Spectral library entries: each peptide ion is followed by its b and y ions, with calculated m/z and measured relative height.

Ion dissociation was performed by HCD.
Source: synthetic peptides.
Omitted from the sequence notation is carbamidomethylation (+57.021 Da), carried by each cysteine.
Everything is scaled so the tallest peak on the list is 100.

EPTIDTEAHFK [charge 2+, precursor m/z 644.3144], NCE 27
(147.113 | 6) y1
(227.103 | 2) b2
(294.181 | 15) y2
(328.150 | 2) b3
(424.201 | 2) y7^2
(431.240 | 10) y3
(480.743 | 7) y8^2
(502.277 | 16) y4
(531.267 | 10) y9^2
(579.793 | 14) y10^2
(631.320 | 12) y5
(732.367 | 34) y6
(847.394 | 100) y7
(857.389 | 1) b8
(960.479 | 16) y8
(1061.526 | 18) y9

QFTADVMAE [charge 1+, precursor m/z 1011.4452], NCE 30
(276.134 | 85) b2
(350.138 | 27) y3
(377.182 | 64) b3
(448.219 | 33) b4
(563.246 | 100) b5
(662.314 | 76) b6

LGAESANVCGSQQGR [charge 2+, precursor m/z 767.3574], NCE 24
(171.113 | 4) b2
(175.119 | 3) y1
(232.140 | 14) y2
(242.150 | 9) b3
(360.199 | 12) y3
(371.193 | 13) b4
(458.225 | 6) b5
(488.258 | 9) y4
(503.230 | 1) y9^2
(529.262 | 9) b6
(575.290 | 7) y5
(582.265 | 2) y11^2
(632.311 | 34) y6
(643.305 | 8) b7
(646.786 | 7) y12^2
(682.305 | 9) y13^2
(710.815 | 5) y14^2
(742.373 | 20) b8
(792.342 | 100) y7
(891.410 | 30) y8
(902.404 | 7) b9
(959.425 | 2) b10
(1005.453 | 45) y9
(1076.490 | 24) y10
(1163.522 | 35) y11
(1174.516 | 3) b12
(1292.565 | 5) y12
(1302.574 | 4) b13
(1359.596 | 2) b14

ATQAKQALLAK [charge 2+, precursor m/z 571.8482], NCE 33
(147.113 | 85) y1
(173.092 | 23) b2
(218.150 | 100) y2
(301.151 | 30) b3
(314.674 | 2) b6^2
(331.234 | 37) y3
(350.193 | 8) b7^2
(372.188 | 25) b4
(386.258 | 5) y7^2
(406.735 | 7) b8^2
(421.777 | 5) y8^2
(444.318 | 17) y4
(463.277 | 3) b9^2
(485.806 | 20) y9^2
(500.283 | 6) b5
(515.355 | 26) y5
(536.330 | 49) y10^2
(628.341 | 16) b6
(643.414 | 37) y6
(699.378 | 34) b7
(771.509 | 47) y7
(812.462 | 41) b8
(842.546 | 59) y8
(925.547 | 13) b9
(970.604 | 18) y9